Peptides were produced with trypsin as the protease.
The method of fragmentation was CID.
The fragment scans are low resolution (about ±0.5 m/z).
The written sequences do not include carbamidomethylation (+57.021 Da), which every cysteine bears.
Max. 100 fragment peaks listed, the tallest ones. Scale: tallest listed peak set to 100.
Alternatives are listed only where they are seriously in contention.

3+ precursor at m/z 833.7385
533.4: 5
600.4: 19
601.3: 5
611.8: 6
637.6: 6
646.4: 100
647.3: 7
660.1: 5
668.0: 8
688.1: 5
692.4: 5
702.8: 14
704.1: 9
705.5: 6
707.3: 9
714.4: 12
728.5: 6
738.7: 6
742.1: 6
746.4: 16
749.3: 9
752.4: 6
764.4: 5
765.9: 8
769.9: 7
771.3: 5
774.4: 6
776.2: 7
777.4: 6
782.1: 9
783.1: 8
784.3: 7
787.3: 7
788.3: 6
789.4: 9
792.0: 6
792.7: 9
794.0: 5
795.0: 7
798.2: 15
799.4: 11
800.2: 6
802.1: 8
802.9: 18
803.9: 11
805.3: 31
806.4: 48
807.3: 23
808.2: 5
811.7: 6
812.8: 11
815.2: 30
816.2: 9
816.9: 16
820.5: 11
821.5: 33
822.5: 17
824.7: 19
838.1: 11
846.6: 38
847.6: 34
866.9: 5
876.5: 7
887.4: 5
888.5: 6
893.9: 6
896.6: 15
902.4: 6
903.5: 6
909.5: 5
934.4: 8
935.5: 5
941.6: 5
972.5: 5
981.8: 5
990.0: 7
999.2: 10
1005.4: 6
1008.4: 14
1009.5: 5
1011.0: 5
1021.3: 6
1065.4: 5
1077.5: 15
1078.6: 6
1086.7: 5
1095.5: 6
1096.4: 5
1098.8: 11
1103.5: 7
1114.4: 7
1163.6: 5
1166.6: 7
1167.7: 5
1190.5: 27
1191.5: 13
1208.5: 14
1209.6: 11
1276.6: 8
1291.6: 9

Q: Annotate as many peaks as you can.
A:
m/z 600.4: y5
m/z 714.4: y6
m/z 902.4: y8
m/z 1291.6: y11
m/z 646.4: y11++
m/z 702.8: y12++
m/z 746.4: y13++
m/z 802.9: y14++
m/z 1098.8: y19++
m/z 1008.4: b9
m/z 1095.5: b10
m/z 1208.5: b11
m/z 1077.5: b10-H2O
m/z 1009.5: b9 iso1
m/z 1078.6: b10-H2O iso1
m/z 1096.4: b10 iso1
m/z 1209.6: b11 iso1

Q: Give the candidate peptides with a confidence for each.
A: GFVAEDEFLSIPEYSTNPLSQR (confidence 99%)

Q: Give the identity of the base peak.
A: The peak at m/z 646.4 is assigned to y11++, which represents the last 11 residues (PEYSTNPLSQR), charge 2+.

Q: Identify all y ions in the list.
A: y5, y6, y8, y11, y12, y13, y14 and y19.

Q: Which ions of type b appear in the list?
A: b9, b10 and b11.